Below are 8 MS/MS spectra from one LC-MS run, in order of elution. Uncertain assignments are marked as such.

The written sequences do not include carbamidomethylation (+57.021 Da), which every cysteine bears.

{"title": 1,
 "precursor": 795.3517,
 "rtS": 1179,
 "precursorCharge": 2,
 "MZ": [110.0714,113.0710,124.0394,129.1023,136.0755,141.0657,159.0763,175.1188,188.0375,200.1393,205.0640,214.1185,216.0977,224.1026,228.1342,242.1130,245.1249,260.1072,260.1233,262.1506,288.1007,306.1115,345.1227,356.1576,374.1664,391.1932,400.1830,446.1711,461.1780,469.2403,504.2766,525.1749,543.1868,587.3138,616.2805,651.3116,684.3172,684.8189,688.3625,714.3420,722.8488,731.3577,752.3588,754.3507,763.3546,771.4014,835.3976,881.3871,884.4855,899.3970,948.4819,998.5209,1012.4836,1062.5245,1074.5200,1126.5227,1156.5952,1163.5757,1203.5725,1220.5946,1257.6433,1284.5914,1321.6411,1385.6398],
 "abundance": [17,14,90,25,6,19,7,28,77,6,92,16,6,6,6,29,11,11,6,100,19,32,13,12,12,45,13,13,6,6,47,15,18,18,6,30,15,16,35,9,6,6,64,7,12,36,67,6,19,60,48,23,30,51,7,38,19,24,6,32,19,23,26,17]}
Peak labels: 175.1188 = y1 | 262.1506 = y2 | 391.1932 = y3 | 504.2766 = y4 | 899.3970 = y7 | 1012.4836 = y8 | 1126.5227 = y9 | 1284.5914 = y11 | 1385.6398 = y12 | 205.0640 = b2 | 306.1115 = b3 | 245.1249 = y2-NH3 | 374.1664 = y3-NH3 | 881.3871 = y7-H2O | 684.3172 = y12-H2O++ | 141.0657 = b2-CH4SO | 242.1130 = b3-CH4SO | 288.1007 = b3-H2O | 345.1227 = b4-H2O | 400.1830 = b5-CH4SO | 446.1711 = b5-H2O | 763.3546 = precursor-CH4SO++ | 260.1233 = int. TGT | 684.8189 = y12-H2O++ isotope
Suggested sequence: GM[Oxidation]TGTNLM[Dioxidation]TMLESR
Confidence in the match: likely
Close rivals: GM[Oxidation]TGTNLMTM[Dioxidation]LESR, long shot
Positional isomers that this scan does not fully resolve.
Protein match: Small ribosomal subunit protein uS4 (rpsD, C7GCX6)
Species: Roseburia intestinalis
Precursor neutral mass: 1588.689 Da

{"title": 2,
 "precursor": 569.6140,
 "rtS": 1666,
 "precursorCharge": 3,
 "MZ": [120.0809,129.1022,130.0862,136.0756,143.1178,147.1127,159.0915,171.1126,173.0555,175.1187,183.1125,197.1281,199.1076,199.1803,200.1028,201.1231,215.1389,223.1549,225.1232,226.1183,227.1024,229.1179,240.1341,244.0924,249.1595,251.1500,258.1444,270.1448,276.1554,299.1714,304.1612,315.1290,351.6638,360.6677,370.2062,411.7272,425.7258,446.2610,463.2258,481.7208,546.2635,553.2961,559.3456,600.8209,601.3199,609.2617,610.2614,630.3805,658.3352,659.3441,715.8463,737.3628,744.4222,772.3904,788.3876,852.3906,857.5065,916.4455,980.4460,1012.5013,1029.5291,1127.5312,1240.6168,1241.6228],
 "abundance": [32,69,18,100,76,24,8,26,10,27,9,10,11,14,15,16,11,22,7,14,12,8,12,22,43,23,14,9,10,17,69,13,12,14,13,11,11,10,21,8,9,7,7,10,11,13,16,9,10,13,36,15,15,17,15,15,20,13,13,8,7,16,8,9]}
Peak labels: 175.1187 = y1 | 304.1612 = y2 | 600.8209 = y10++ | 658.3352 = y11++ | 715.8463 = y12++ | 772.3904 = y13++ | 249.1595 = a2 | 136.0756 = Y immonium | 601.3199 = y10++ isotope
Suggested sequence: YLDDNGIRVEIDER
Confidence in the match: very likely
Close rivals: none in contention
Calculated mass: 1705.8271 Da
Precursor neutral mass: 1705.820 Da
Residues whose order the peaks leave open: N5-D12

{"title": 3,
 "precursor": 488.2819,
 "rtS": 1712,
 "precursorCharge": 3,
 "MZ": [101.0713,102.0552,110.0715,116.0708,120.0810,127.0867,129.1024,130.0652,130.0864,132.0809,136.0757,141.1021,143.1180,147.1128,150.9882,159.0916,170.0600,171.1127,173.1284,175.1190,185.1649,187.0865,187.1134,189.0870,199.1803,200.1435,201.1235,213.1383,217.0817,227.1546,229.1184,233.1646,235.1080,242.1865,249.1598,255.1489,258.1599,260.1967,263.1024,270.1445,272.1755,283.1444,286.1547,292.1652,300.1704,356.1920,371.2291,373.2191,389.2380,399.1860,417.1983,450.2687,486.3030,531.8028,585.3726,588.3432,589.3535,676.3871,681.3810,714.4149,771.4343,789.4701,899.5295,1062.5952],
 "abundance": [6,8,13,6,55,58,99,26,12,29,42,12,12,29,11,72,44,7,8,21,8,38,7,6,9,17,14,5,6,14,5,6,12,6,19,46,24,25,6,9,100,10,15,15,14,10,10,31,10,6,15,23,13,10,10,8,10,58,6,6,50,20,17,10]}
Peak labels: 175.1190 = y1 | 373.2191 = y3 | 187.1134 = y3++ | 486.3030 = y4 | 585.3726 = y5 | 714.4149 = y6 | 771.4343 = y7 | 899.5295 = y8 | 450.2687 = y8++ | 1062.5952 = y9 | 531.8028 = y9++ | 588.3432 = y10++ | 681.3810 = y11++ | 286.1547 = b2 | 356.1920 = y3-NH3 | 258.1599 = a2 | 102.0552 = E immonium | 136.0757 = Y immonium | 159.0916 = W immonium
Suggested sequence: VWIYKGEVLPTR via the M+2 peak
Confidence in the match: near certain
Close rivals: none in contention
Calculated mass: 1459.8187 Da
Protein match: Small ribosomal subunit protein uS3 (rpsC, C7GCZ9)
Species: Roseburia intestinalis
Precursor neutral mass: 1461.824 Da (M+2 peak)
Residues whose order the peaks leave open: P10-T11

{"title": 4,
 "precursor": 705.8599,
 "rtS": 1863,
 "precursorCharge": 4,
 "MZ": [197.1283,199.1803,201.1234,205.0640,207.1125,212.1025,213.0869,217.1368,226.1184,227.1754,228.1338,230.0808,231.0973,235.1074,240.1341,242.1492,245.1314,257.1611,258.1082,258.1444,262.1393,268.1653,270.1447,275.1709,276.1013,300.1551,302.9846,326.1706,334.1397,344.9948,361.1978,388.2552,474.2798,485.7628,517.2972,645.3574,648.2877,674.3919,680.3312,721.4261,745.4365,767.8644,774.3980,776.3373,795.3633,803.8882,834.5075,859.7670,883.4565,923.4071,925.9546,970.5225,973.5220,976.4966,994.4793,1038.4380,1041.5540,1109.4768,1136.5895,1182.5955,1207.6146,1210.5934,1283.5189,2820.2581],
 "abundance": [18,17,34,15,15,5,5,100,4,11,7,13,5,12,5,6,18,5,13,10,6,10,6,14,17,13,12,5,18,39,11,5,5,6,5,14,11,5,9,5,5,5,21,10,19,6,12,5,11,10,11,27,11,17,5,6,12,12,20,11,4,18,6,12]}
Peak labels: 275.1709 = y2 | 388.2552 = y3 | 517.2972 = y4 | 645.3574 = y6 | 774.3980 = y7 | 970.5225 = y9 | 485.7628 = y9++ | 1041.5540 = y10 | 245.1314 = b2 | 257.1611 = y2-H2O | 258.1444 = y2-NH3 | 217.1368 = a2 | 228.1338 = int. GVA | 258.1082 = int. EGA | 268.1653 = int. VAP | 300.1551 = int. LGE | 326.1706 = int. PVE | 334.1397 = int. GEF
Suggested sequence: MLGEFLEDGKHIDHGVAPVEGAELQK via the M+1 peak
Confidence in the match: very likely
Close rivals: none in contention
Calculated mass: 2818.3960 Da
Protein match: SseB protein N-terminal domain-containing protein (RIL182_03426, C7G8I3)
Species: Roseburia intestinalis
Precursor neutral mass: 2819.410 Da (M+1 peak)
Residues whose order the peaks leave open: M1-L2, G3-V16, P18-V19, G21-A22, Q25-K26

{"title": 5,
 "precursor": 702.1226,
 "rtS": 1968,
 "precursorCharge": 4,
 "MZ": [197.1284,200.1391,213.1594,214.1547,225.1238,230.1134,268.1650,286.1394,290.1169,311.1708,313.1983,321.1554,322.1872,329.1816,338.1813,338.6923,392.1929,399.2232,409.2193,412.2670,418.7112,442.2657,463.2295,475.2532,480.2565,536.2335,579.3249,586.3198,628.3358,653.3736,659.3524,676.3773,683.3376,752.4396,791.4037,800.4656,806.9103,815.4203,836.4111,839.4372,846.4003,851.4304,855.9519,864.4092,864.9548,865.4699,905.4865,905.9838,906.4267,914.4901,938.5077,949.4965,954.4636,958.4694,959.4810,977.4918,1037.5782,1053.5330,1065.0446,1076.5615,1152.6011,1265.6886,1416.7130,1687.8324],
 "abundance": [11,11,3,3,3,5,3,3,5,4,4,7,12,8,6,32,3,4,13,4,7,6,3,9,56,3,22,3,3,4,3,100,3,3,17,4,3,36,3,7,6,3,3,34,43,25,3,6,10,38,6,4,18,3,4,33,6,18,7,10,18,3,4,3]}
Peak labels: 338.1813 = y2 | 409.2193 = y3 | 480.2565 = y4 | 579.3249 = y5 | 676.3773 = y6 | 338.6923 = y6++ | 791.4037 = y7 | 906.4267 = y8 | 1416.7130 = y13 | 815.4203 = y15++ | 864.9548 = y16++ | 200.1391 = b2 | 329.1816 = b3 | 442.2657 = b4 | 586.3198 = b6 | 864.4092 = b8 | 977.4918 = b9 | 1076.5615 = b10 | 1065.0446 = b20++ | 321.1554 = y2-NH3 | 392.1929 = y3-NH3 | 463.2295 = y4-NH3 | 659.3524 = y6-NH3 | 806.9103 = y15-NH3++ | 855.9519 = y16-H2O++ | 311.1708 = b3-H2O | 683.3376 = b7-H2O | 846.4003 = b8-H2O | 959.4810 = b9-H2O | 905.9838 = b17-NH3++ | 836.4111 = a8 | 949.4965 = a9 | 197.1284 = int. PV | 213.1594 = int. IV | 230.1134 = int. TQ | 268.1650 = int. PVA | 313.1983 = int. VGR | 412.2670 = int. VVGR
Suggested sequence: AKELGSDYIVVGRPITQADDPVAAYR via the M+1 peak
Confidence in the match: near certain
Close rivals: none in contention
Calculated mass: 2803.4505 Da
Protein match: Orotidine 5'-phosphate decarboxylase (pyrF, C7GD17)
Species: Roseburia intestinalis
Precursor neutral mass: 2804.461 Da (M+1 peak)
Residues whose order the peaks leave open: A1-K2, G5-S6, D7-Y8, G12-R13, P14-A18, Y25-R26

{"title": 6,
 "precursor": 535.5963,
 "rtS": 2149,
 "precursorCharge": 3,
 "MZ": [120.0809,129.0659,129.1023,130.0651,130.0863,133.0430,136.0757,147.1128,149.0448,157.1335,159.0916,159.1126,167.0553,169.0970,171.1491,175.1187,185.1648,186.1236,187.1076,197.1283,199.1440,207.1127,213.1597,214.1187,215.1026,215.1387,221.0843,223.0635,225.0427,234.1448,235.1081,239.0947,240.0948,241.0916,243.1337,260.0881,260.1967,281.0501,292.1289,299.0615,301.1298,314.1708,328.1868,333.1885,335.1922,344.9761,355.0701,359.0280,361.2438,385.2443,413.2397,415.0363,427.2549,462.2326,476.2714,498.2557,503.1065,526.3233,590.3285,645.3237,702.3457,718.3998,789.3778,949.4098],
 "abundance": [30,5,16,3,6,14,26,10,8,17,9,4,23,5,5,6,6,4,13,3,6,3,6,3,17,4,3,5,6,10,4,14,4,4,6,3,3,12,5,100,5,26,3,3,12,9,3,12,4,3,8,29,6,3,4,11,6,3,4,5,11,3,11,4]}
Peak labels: 147.1128 = y1 | 234.1448 = y2 | 335.1922 = y3 | 498.2557 = y4 | 645.3237 = y5 | 702.3457 = y6 | 789.3778 = y7 | 949.4098 = y8 | 215.1026 = b2 | 314.1708 = b3 | 413.2397 = b4 | 526.3233 = b5 | 129.1023 = y1-H2O | 130.0863 = y1-NH3 | 187.1076 = a2 | 385.2443 = a4 | 292.1289 = int. SGF | 427.2549 = int. DVVL | 120.0809 = F immonium | 133.0430 = C(cam) immonium | 136.0757 = Y immonium
Suggested sequence: VDVVLECSGFYTSK via the M+1 peak
Confidence in the match: near certain
Close rivals: none in contention
Calculated mass: 1602.7600 Da
Protein match: Glyceraldehyde-3-phosphate dehydrogenase (gap, C7GDN3)
Species: Roseburia intestinalis
Precursor neutral mass: 1603.767 Da (M+1 peak)
Residues whose order the peaks leave open: V1-D2

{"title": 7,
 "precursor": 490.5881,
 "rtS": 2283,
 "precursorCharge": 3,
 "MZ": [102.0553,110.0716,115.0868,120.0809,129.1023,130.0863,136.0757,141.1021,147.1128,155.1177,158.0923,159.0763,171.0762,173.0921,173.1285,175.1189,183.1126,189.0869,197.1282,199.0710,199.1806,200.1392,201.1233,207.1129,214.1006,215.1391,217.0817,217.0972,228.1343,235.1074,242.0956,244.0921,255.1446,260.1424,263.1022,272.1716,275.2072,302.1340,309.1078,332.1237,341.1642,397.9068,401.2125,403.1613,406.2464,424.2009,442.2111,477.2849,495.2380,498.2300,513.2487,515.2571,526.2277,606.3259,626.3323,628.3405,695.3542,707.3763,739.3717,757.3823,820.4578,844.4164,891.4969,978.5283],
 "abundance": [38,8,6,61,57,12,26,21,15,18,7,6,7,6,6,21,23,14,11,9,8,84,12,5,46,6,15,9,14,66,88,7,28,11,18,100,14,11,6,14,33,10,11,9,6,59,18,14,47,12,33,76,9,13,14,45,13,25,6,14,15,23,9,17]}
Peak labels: 147.1128 = y1 | 275.2072 = y2 | 406.2464 = y3 | 477.2849 = y4 | 606.3259 = y5 | 707.3763 = y6 | 820.4578 = y7 | 891.4969 = y8 | 978.5283 = y9 | 228.1343 = b2 | 129.1023 = y1-H2O | 130.0863 = y1-NH3 | 844.4164 = b8-H2O | 200.1392 = a2 | 302.1340 = int. TEA | 102.0553 = E immonium | 120.0809 = F immonium
Suggested sequence: NIDFSALTEAMKK via the M+2 peak
Confidence in the match: very likely
Close rivals: none in contention
Calculated mass: 1466.7439 Da
Protein match: DUF4867 domain-containing protein (RIL182_01264, C7GDQ8)
Species: Roseburia intestinalis
Precursor neutral mass: 1468.742 Da (M+2 peak)
Residues whose order the peaks leave open: N1-I2, D3-F4

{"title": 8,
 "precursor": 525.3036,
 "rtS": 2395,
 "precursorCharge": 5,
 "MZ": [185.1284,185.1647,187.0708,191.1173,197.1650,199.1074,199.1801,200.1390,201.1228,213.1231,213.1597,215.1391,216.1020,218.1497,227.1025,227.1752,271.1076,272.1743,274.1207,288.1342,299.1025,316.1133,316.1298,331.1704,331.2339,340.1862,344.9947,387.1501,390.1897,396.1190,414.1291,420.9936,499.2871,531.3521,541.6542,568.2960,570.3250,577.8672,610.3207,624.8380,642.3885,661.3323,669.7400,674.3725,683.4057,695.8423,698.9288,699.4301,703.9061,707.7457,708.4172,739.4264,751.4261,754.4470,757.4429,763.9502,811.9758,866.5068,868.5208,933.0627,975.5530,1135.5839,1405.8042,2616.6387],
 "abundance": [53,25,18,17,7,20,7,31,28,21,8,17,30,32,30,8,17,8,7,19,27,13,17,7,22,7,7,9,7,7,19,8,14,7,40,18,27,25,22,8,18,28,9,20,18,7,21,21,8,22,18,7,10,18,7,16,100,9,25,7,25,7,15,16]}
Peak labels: 218.1497 = y2 | 331.2339 = y3 | 531.3521 = y5 | 757.4429 = y7 | 577.8672 = y10++ | 642.3885 = y11++ | 698.9288 = y12++ | 811.9758 = y14++ | 541.6542 = y14+++ | 868.5208 = y15++ | 707.7457 = y19+++ | 185.1284 = b2 | 200.1390 = y2-H2O | 201.1228 = y2-NH3 | 754.4470 = y13-H2O++ | 316.1133 = int. EDA | 340.1862 = int. LPE | 387.1501 = int. EDAA | 699.4301 = y12++ isotope
Suggested sequence: ALWEDAAKLPEIEIRKPESILAK via the M+2 peak
Confidence in the match: near certain
Close rivals: none in contention
Calculated mass: 2619.4636 Da
Protein match: Type III pantothenate kinase (coaX, C7G5P8)
Species: Roseburia intestinalis
Precursor neutral mass: 2621.482 Da (M+2 peak)
Residues whose order the peaks leave open: A1-L2, W3-E4, D5-K8, P10-E11, I14-K16, P17-E18, S19-I20, A22-K23

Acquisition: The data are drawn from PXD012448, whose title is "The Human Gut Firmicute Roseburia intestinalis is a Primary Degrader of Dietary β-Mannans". Species sampled: Roseburia intestinalis L1-82. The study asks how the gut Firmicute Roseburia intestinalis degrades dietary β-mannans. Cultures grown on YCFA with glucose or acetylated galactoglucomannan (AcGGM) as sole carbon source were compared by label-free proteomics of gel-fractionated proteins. Sample conditions: strain: L1-82; genome: PRJNA30005; medium: YCFA with 0.5% acetylated galactoglucomannan; time: mid-exponential phase. Protease: trypsin. Acquisition: HCD on Q Exactive.